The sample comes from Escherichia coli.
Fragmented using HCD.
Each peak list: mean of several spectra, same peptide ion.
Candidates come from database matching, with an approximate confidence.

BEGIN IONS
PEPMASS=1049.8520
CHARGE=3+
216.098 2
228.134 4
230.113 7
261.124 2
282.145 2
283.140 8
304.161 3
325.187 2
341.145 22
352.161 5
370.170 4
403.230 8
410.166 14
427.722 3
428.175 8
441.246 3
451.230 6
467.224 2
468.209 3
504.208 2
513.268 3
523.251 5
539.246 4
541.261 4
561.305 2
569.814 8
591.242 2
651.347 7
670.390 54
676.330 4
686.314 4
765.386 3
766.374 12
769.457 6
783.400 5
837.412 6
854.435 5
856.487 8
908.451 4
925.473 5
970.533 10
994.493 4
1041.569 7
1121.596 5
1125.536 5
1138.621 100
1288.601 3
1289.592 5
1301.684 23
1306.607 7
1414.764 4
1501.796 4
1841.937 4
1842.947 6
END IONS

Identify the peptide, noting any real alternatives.
  QVAADANLAASMYPDQSLYPANSVPAVVER | 0.99

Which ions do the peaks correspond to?
216.098 QS internal, 228.134 b2, 230.113 AAS internal, 261.124 YP internal, 282.145 b3-NH3, 283.140 PAN internal, 304.161 y2, 341.145 PDQ internal, 370.170 PANS internal, 403.230 y3, 428.175 PDQS internal, 467.224 b5-H2O, 468.209 b5-NH3, 504.208 YPDQ internal, 539.246 b6-NH3, 541.261 PDQSL internal, 561.305 y11-NH3++, 569.814 y11++, 651.347 y12++, 670.390 y6, 765.386 b8-H2O, 766.374 b8-NH3, 769.457 y7, 783.400 b8, 837.412 b9-NH3, 854.435 b9, 856.487 y8, 908.451 b10-NH3, 925.473 b10, 970.533 y9, 994.493 b11-H2O, 1041.569 y10, 1121.596 y11-NH3, 1125.536 b12-H2O, 1138.621 y11, 1288.601 b13-H2O, 1289.592 b13-NH3, 1301.684 y12, 1306.607 b13, 1414.764 y13, 1501.796 y14, 1841.937 y17, 1842.947 y17 isotope

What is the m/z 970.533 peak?
m/z 970.533 is labelled y9, which refers to the last 9 residues (NSVPAVVER), charge 1+.